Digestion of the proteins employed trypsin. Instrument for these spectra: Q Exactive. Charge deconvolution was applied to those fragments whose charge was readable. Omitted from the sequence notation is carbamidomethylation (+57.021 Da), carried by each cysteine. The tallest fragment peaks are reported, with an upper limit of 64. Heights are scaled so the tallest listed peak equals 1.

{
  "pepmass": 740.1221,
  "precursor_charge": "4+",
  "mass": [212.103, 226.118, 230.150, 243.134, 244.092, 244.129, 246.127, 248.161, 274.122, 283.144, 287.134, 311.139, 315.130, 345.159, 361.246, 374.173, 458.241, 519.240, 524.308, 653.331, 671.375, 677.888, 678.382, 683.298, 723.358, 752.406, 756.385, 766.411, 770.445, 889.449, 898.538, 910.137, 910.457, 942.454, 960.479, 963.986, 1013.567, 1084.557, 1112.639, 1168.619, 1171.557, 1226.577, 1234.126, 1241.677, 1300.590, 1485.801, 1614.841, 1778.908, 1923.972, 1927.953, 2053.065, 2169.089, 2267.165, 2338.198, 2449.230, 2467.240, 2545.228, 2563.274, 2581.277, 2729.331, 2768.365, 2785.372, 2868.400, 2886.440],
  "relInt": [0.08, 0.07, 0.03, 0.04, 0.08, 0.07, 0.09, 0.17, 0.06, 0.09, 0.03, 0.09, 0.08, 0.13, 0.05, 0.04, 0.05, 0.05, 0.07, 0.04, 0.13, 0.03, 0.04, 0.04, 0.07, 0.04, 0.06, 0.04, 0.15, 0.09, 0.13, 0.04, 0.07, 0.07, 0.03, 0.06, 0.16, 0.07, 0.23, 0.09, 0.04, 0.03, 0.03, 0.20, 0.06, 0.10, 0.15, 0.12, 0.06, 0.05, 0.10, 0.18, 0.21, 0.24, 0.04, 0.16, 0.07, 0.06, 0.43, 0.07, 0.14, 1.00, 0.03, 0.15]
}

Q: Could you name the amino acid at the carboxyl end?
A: Lysine (K)

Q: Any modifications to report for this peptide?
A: Yes, it bears deamidation on Q13.

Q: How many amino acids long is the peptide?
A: Its length is 25 residues.

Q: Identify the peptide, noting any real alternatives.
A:
- ATGFNEAVDKFYQ[+0.9840]MLEVDKVFYITK | near certain

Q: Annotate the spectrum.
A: 212.103 is b3-18; 230.150 is y2-18; 243.134 is LE internal; 244.092 is NE internal; 244.129 is DK internal; 248.161 is y2; 283.144 is FY-28 internal; 311.139 is FY internal; 315.130 is NEA internal; 361.246 is y3; 374.173 is Q[+0.9840]ML internal; 524.308 is y4; 671.375 is y5; 677.888 is y11(2+); 756.385 is y18(3+); 770.445 is y6; 889.449 is y14(2+); 898.538 is y7; 1013.567 is y8; 1084.557 is y17(2+); 1112.639 is y9; 1234.126 is y20(2+); 1241.677 is y10; 1485.801 is y12; 1614.841 is y13; 2053.065 is y16; 2267.165 is y18; 2338.198 is y19; 2449.230 is y20-18; 2467.240 is y20; 2563.274 is y21-18; 2581.277 is y21; 2768.365 is y23-17; 2785.372 is y23; 2868.400 is y24-18; 2886.440 is y24

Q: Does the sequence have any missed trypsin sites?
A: Missed cleavages: 2; C-terminal to K10 and K19.